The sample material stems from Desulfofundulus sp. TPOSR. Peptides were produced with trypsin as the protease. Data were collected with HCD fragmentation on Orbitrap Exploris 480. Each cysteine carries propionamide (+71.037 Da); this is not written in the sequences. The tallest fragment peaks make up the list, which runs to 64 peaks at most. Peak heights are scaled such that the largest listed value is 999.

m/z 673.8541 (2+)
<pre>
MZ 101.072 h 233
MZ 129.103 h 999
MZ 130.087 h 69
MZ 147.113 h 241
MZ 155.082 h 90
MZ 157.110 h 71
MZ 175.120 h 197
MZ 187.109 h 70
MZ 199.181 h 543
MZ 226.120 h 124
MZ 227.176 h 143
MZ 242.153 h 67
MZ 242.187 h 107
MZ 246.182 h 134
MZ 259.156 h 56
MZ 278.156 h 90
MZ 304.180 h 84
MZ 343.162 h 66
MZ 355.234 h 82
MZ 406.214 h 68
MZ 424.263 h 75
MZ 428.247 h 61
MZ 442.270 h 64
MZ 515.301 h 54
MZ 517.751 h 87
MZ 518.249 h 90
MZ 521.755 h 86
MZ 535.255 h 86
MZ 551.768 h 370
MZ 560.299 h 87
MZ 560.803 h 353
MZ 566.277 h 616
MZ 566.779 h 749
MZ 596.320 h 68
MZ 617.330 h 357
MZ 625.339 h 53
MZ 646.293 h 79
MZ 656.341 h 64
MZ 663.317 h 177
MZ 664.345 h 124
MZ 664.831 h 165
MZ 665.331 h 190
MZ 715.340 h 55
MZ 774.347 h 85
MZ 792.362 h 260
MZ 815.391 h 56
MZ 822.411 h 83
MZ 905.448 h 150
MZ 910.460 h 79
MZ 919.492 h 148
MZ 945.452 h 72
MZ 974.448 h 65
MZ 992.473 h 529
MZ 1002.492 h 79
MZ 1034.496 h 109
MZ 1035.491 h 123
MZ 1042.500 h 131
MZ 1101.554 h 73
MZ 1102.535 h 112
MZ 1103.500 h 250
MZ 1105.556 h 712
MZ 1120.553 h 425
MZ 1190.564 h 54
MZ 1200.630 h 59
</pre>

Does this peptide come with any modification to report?
Modifications to report: none.

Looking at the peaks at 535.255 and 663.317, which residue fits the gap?
The spacing of 128.062 matches glutamine (Q), whose residue mass is 128.059.

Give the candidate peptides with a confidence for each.
1) LIQSLEQEQMK	99%

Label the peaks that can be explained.
101.072 imm Q
129.103 y(1)-18
130.087 y(1)-17
147.113 y(1)
199.181 a(2)
227.176 b(2)
278.156 y(2)
355.234 b(3)
406.214 y(3)
424.263 b(4)-18
442.270 b(4)
535.255 y(4)
551.768 y(9)-18^2
646.293 y(5)-17
663.317 y(5)
665.331 prec-17^2
774.347 y(6)-18
792.362 y(6)
905.448 y(7)
974.448 y(8)-18
992.473 y(8)
1102.535 y(9)-18
1103.500 y(9)-17